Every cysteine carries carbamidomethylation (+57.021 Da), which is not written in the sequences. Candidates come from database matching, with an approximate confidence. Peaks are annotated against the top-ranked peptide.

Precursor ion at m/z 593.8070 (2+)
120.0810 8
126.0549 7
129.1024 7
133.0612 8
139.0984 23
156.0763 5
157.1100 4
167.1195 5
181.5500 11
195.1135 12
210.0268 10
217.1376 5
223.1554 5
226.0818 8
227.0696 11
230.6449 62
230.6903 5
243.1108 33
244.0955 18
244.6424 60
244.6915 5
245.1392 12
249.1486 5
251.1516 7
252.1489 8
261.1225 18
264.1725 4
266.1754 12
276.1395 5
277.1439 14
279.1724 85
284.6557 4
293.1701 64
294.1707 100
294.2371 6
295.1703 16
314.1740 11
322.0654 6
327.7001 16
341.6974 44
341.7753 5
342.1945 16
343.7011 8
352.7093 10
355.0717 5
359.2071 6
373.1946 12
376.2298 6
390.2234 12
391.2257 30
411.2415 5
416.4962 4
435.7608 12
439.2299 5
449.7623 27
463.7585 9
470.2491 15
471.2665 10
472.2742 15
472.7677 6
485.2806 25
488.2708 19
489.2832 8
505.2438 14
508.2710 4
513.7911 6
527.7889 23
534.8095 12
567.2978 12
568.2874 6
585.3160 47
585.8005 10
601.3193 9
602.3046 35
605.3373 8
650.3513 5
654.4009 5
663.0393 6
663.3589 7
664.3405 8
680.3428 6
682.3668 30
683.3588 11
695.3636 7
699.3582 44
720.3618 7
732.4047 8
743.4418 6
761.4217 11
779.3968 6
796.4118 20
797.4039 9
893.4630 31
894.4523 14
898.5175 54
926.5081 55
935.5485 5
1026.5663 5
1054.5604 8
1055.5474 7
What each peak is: 120.0810 = imm F | 133.0612 = y1 | 167.1195 = internal PP-28 | 195.1135 = internal PP | 243.1108 = y2-18 | 244.0955 = y2-17 | 261.1225 = y2 | 266.1754 = a2 | 276.1395 = internal FQ | 277.1439 = b2-17 | 284.6557 = b5-17^2 | 293.1701 = b5^2 | 294.1707 = b2 | 341.6974 = b6^2 | 390.2234 = b7^2 | 391.2257 = b3 | 463.7585 = b8^2 | 488.2708 = b4 | 505.2438 = y4 | 527.7889 = b9^2 | 567.2978 = internal PPPFQ | 602.3046 = y5 | 699.3582 = y6 | 761.4217 = b7-18 | 796.4118 = y7 | 893.4630 = y8 | 898.5175 = a8 | 926.5081 = b8 | 1054.5604 = b9
Possible peptides: {"RHPPPPPFQN": "very high"}
Mods: none
Formula: C55H79N17O13
Calculated mass: 1185.6043 Da
Matched intensity: 46%
Cleavages seen: 8 of 9
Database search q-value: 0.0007
Protein: Proline-rich protein 4 (PRR4, Q16378)

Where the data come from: Origin (species): Homo sapiens. Conditions of this sample: material: tear fluid; extract: endogenous peptides (10 kDa filtrate). Proteolytic digestion was not part of the sample preparation. Spectra from Orbitrap Eclipse, fragmentation method HCD.